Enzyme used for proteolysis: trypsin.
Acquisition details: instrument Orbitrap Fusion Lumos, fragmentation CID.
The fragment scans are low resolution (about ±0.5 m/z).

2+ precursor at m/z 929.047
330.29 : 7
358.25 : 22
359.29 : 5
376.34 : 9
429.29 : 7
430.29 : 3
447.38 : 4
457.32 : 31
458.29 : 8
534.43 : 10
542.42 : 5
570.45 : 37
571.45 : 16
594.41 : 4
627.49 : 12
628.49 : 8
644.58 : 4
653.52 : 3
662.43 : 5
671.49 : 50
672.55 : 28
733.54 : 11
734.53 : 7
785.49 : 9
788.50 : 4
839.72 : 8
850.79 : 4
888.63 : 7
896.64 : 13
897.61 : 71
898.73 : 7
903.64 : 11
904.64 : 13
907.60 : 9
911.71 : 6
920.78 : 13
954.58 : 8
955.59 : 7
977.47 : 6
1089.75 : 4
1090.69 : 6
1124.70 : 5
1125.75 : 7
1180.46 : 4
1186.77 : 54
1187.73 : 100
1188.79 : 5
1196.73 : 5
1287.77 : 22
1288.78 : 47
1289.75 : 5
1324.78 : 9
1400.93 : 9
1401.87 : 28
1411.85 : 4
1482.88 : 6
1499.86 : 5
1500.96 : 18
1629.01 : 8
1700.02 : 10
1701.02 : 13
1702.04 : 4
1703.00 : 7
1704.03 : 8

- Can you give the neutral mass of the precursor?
  1856.079 Da = 2 × (m/z − 1.00728).

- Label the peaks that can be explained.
  376.34 [y1 +K(+229.16)]; 447.38 [y2 +A]; 534.43 [y3 +S]; 662.43 [y4 +Q]; 733.54 [y5 +A]; 903.64 [y7 +GI]; 1089.75 [y9 +GE]; 1186.77 [y10 +P]; 1287.77 [y11 +T]; 1400.93 [y12 +I]; 1499.86 [y13 +V]; 358.25 [b1 +(+229.16)-Q]; 457.32 [b2 +V]; 570.45 [b3 +I]; 671.49 [b4 +T]; 954.58 [b7 +PGE]; 1124.70 [b9 +GI]; 1482.88 [y13-NH3]; 653.52 [b4-H2O]; 330.29 [a1]; 542.42 [a3]; 458.29 [b2 13C]; 571.45 [b3 13C]; 672.55 [b4 13C]

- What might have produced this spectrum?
  (+229.16)-QVITPGEGIAQSAK(+229.16) - secure, 99%

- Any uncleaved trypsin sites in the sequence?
  No site was missed.

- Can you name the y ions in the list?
  y1, y2, y3, y4, y5, y7, y9, y10, y11, y12 and y13.